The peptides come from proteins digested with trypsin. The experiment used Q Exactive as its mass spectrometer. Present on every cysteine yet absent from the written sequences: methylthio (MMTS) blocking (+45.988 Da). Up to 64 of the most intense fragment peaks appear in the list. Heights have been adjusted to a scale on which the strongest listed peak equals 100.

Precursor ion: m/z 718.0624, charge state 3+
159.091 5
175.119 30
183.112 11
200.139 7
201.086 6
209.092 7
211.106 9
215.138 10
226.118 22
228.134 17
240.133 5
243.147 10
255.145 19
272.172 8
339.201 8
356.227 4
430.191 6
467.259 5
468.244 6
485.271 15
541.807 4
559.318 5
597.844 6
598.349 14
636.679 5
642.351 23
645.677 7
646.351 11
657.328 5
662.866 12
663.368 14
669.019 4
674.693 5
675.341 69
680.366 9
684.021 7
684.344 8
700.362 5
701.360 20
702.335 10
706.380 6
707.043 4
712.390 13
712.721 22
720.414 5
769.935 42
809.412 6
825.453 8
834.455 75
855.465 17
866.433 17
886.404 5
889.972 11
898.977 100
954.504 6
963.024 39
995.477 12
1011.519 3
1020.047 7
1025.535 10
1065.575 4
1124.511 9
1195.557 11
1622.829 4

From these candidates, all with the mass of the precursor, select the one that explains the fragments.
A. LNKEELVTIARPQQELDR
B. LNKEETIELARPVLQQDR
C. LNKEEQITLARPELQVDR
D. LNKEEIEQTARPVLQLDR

B (LNKEETIELARPVLQQDR).

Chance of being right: 99%
Matched peaks:
- y15++, 898.977
- y14++, 834.455
- y13++, 769.935
- y16++, 963.024
- y1, 175.119
- y16+++, 642.351
- precursor-NH3+++ isotope, 712.721
- y7, 855.465
- b2, 228.134
- b4, 485.271
- y10++, 598.349
- y11++ isotope, 663.368
- precursor-NH3+++, 712.390
- y11++, 662.866
- y15-H2O++, 889.972
- int(TI), 215.138
- b2-NH3, 211.106
- y17+++, 680.366
- y14-H2O++, 825.453
- b3-NH3, 339.201
- y17++, 1020.047
- a2, 200.139
- b4-NH3, 468.244
- y16-NH3++, 954.504
- b4-H2O, 467.259
- y9-NH3, 1065.575
- y9++, 541.807
- b3, 356.227